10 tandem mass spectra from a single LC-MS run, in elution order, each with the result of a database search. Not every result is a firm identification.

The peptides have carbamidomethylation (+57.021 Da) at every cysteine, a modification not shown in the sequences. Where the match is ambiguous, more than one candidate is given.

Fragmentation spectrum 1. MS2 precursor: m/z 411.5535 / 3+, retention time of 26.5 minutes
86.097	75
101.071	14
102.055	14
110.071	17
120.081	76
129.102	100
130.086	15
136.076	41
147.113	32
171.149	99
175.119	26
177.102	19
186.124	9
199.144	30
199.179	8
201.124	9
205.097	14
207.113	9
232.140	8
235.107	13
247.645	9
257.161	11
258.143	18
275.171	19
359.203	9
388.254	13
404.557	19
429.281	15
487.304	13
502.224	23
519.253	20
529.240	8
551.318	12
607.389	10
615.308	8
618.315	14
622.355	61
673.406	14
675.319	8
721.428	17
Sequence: TREDIEAQIR selected as M+2
Estimated probability: 60%
Other possibilities: another sequence or form (confidence 40%)
Peak identities: 86.097 [imm(L/I)], 175.119 [y1], 502.224 [b4], 101.071 [imm(Q)], 102.055 [imm(E)], 487.304 [y4], 359.203 [a3], 615.308 [b5]

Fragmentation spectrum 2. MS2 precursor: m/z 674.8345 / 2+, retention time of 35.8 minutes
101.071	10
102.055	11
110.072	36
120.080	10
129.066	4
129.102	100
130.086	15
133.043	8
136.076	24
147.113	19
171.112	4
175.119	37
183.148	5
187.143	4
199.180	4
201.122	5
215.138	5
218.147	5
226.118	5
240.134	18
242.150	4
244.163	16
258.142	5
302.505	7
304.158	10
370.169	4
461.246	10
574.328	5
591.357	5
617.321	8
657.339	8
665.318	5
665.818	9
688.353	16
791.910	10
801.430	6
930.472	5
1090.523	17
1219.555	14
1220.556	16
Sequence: KECELAALEER selected as M+1
Estimated probability: 99%
Source protein: Protein hook (A0A7M7M6L3)
Stretches of unproven order: A7-E9
Peak identities: 175.119 [y1], 240.134 [b2-18], 1090.523 [y9], 1220.556 [y10+i], 688.353 [y6], 1219.555 [y10], 102.055 [imm(E)], 304.158 [y2], 665.818 [precursor-17^2], 133.043 [imm(C(cam))], 617.321 [y5], 801.430 [y7], 665.318 [precursor-18^2], 258.142 [b2], 930.472 [y8]

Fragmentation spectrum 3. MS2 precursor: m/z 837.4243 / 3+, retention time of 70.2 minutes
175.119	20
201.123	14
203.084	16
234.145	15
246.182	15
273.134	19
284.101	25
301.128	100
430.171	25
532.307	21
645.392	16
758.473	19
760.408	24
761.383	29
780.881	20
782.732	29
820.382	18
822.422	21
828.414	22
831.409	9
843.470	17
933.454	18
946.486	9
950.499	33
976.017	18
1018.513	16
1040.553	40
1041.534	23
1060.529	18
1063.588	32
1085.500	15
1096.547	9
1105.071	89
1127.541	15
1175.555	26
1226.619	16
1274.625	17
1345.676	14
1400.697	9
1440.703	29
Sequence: YHEEFYRPENLCIIITGQVK selected as M+1
Estimated probability: 90%
Source protein: Presequence protease, mitochondrial (100120144, A0A7M7G4T9)
Stretches of unproven order: F5-I13, T16-Q18, V19-K20
Peak identities: 301.128 [b2], 1105.071 [y18^2], 1040.553 [y17^2], 782.732 [y19^3], 430.171 [b3], 532.307 [y5], 758.473 [y7], 273.134 [a2], 976.017 [y16^2], 645.392 [y6], 246.182 [y2], 831.409 [precursor-17^3], 1096.547 [y18-17^2]

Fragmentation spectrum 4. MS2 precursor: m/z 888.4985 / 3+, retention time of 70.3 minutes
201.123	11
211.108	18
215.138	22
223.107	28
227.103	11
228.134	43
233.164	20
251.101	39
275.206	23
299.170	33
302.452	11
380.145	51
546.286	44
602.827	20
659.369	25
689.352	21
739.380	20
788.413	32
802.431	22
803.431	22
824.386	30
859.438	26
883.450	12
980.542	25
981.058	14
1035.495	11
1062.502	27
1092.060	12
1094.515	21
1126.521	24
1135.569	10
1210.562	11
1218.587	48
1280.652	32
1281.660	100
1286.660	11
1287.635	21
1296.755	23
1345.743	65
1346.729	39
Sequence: KM(+15.99)VAASVPPGHILPLYIAPLTNESK selected as M+1
Estimated probability: 65%
Other possibilities: another sequence or form (confidence 35%)
Peak identities: 1345.743 [y12], 546.286 [b11^2], 788.413 [y7], 980.542 [y18^2], 659.369 [b13^2], 602.827 [b12^2]

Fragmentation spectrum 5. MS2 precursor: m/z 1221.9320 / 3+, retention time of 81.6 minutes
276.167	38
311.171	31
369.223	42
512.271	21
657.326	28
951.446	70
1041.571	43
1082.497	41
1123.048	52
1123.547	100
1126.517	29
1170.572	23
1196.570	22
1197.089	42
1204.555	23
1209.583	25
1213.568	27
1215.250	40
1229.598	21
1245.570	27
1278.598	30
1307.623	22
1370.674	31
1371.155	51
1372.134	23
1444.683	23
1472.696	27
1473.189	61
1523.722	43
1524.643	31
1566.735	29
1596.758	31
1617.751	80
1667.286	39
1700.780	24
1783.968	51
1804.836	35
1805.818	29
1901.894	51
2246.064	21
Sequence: QTVVTSTGFGQ(+0.98)YFPLSDHVSHSEDGITLYFTAR selected as M+2
Estimated probability: 85%
Other possibilities: QTVVTSTGFGQYFPLSDHVSHSEDGITLYFTAR selected as M+3 (confidence 5%)
The extra dalton could be deamidation or an isotope peak.
Source protein: Farnesoic acid O-methyl transferase domain-containing protein (100123099, A0A7M7G815)
Stretches of unproven order: Q1-V3, T5-S6, G10-Y12, P14-V19, S20-D24, G25-L28, Y29-R33
Peak identities (top candidate): 1123.547 [y20^2+i], 1617.751 [y29^2], 1473.189 [y26^2], 1123.048 [y20^2], 1371.155 [y24^2], 1041.571 [y9], 1523.722 [y27^2], 1215.250 [precursor-18^3], 1667.286 [y30^2], 311.171 [b3-18], 1596.758 [y14], 657.326 [y5], 1444.683 [y25^2], 1196.570 [y21^2], 512.271 [b5-17]

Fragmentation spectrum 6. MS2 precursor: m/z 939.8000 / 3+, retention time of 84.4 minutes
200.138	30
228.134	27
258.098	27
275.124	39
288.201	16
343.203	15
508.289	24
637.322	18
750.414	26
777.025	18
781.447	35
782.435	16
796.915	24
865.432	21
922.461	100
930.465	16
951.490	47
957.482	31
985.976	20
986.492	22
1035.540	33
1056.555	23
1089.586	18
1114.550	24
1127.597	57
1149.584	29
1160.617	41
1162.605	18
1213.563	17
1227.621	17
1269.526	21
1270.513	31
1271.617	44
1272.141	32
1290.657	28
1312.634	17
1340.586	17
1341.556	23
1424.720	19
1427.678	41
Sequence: KALAELDSEVAYVDYNIGDIEGYIR selected as M+1
Estimated probability: 99%
Source protein: La protein homolog (100121050, A0A7M7IYU5)
Stretches of unproven order: K1-A2, L3-E9, G22-Y23, I24-R25
Peak identities: 922.461 [y8], 1127.597 [b11], 1427.678 [y12], 1035.540 [y9], 957.482 [b9], 200.138 [b2], 1149.584 [y10], 1290.657 [b12], 228.134 [internal NI], 750.414 [y6], 508.289 [y4], 1056.555 [b10], 865.432 [y7], 985.976 [y17-18^2], 637.322 [y5], 1312.634 [y11], 930.465 [y16^2], 288.201 [y2]

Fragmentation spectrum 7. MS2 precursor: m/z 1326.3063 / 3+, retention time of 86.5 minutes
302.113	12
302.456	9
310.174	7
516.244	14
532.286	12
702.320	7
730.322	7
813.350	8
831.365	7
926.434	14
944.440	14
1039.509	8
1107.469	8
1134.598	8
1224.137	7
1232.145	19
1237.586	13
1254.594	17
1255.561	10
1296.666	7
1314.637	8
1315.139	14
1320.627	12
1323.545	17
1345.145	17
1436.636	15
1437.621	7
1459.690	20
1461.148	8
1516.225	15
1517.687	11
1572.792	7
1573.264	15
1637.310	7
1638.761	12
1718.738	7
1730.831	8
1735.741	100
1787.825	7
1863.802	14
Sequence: TIWDWELLNDSKPIWTLKPSDITDDEYNEFYK selected as M+2
Estimated probability: 90%
Source protein: Heat shock protein 83 (100114164, A0A7M7G1R4)
Stretches of unproven order: T1-W3, N9-D10, S11-K12, P13-L17, P19-D21, T23-D24, D25-F30, Y31-K32
Peak identities: 1735.741 [y14], 1459.690 [y24^2], 1345.145 [y22^2], 1323.545 [y10], 1516.225 [y25^2], 1436.636 [y11], 516.244 [b4], 944.440 [b7], 1863.802 [y15], 926.434 [b7-18], 1237.586 [y20^2], 302.113 [internal WD], 813.350 [b6-18], 1039.509 [b8-18], 1107.469 [y8], 1637.310 [y27^2], 831.365 [b6], 310.174 [y2], 1572.792 [y26^2], 1718.738 [y14-17], 702.320 [b5], 1787.825 [y29^2]

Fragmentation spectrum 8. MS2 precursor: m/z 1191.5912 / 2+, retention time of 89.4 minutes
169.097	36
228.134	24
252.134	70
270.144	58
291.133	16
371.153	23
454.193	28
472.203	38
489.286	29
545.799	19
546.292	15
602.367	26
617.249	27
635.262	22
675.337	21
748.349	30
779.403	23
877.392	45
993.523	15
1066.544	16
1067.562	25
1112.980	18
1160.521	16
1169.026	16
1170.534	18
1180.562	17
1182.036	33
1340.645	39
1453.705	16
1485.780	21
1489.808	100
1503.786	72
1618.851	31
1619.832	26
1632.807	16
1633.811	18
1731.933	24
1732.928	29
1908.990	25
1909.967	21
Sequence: SDPATYLEP(+15.99)SALQDLYLGWVK
Estimated probability: 25%
Other possibilities: another sequence or form (confidence 75%)
Peak identities: 252.134 [internal PAT-18], 270.144 [internal PAT], 877.392 [b8], 472.203 [b5], 748.349 [b7], 489.286 [y4], 454.193 [b5-18], 617.249 [b6-18], 602.367 [y5], 371.153 [b4], 635.262 [b6], 675.337 [internal PATYLE], 993.523 [y8], 546.292 [internal PATYL]

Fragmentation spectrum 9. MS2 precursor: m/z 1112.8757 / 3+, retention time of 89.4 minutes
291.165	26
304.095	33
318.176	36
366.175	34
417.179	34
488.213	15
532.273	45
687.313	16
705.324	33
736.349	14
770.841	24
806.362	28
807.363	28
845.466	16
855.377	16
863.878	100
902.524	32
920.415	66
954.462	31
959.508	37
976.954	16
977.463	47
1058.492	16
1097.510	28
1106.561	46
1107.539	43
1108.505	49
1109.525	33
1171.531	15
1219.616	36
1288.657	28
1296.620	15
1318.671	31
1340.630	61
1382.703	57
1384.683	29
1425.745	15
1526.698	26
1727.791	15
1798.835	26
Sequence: DLHSGTFGGTVHEAMADLIYLM(+15.99)NTLVDVNGK selected as M+2
Estimated probability: 90%
Source protein: Peptidase M20 dimerisation domain-containing protein (A0A7M7HCK2)
Stretches of unproven order: D1-H3, S4-A14, T24-V26, D27-V28, N29-K31
Peak identities: 863.878 [b17^2], 920.415 [b18^2], 1382.703 [y12], 977.463 [b19^2+i], 1106.561 [y10], 532.273 [y5], 959.508 [y9], 318.176 [y3], 1219.616 [y11], 366.175 [b3], 705.324 [b14^2], 806.362 [b16^2], 770.841 [b15^2], 845.466 [y8], 976.954 [b19^2], 1058.492 [b20^2]

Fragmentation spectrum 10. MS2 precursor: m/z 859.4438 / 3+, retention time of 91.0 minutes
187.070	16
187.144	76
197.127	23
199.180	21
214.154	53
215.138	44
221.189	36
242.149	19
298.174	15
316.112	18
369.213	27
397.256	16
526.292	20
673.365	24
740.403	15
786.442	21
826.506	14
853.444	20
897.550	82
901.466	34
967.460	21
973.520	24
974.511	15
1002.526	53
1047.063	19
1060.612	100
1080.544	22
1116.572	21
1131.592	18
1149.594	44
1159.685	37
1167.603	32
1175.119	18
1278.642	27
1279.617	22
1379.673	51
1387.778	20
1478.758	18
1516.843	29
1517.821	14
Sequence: QIGEEIGKEIVTEFTDLFEHLK selected as M+1
Estimated probability: 55%
Other possibilities: Q(+0.98)IGEEIGKEIVTEFTDLFEHLK (confidence 30%); another sequence or form (confidence 15%)
The extra dalton could be deamidation or an isotope peak.
Source protein: Apolipophorins (100120378, A0A7M7G5E8)
Peak identities (top candidate): 214.154 [a2], 1002.526 [y8], 1379.673 [y11], 1149.594 [y9], 901.466 [y7], 1167.603 [y20^2], 1278.642 [y10], 673.365 [y5], 1080.544 [b10-17], 786.442 [y6], 967.460 [b9-17], 526.292 [y4], 853.444 [precursor-17^3], 242.149 [b2], 1478.758 [y12], 316.112 [internal GEE], 1131.592 [y9-18], 187.070 [internal GE], 397.256 [y3]

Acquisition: Source species: Nasonia vitripennis. For digestion, trypsin was used. The data come from Q Exactive HF.